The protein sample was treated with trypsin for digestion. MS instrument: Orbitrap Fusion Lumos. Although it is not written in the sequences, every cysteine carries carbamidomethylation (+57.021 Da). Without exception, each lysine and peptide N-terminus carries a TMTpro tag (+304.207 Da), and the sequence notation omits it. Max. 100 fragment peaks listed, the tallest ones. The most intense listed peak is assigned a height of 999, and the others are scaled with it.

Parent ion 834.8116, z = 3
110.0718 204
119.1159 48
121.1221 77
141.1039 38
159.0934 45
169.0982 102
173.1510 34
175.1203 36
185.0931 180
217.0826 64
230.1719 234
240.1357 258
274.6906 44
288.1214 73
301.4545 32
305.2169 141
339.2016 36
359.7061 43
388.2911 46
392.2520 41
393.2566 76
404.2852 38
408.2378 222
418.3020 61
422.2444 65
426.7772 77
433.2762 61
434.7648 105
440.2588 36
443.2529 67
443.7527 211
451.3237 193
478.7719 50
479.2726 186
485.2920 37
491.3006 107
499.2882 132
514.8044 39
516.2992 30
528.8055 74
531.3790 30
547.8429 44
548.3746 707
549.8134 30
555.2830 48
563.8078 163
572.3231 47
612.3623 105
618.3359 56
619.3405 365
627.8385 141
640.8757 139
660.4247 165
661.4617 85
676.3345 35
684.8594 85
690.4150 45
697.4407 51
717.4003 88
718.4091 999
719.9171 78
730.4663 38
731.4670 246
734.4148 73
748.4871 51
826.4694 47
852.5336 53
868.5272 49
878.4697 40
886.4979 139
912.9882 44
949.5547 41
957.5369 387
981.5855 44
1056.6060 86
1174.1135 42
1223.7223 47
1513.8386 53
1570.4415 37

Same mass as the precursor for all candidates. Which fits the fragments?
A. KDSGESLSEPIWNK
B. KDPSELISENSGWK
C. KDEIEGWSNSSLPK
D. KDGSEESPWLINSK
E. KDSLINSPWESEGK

C = KDEIEGWSNSSLPK. Matched b and y ions stand at 3 for A, 3 for B, 14 for C, 4 for D and 3 for E.

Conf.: very strong, 99%
Fragment assignments:
451.3237 y_1
548.3746 y_2
274.6906 y_2++
661.4617 y_3
748.4871 y_4
949.5547 y_6
852.5336 b_2
426.7772 b_2++
981.5855 b_3
491.3006 b_3++
547.8429 b_4++
1223.7223 b_5
612.3623 b_5++
640.8757 b_6++
730.4663 y_4-H2O
731.4670 y_4-NH3
159.0934 Imm-W
305.2169 intact tag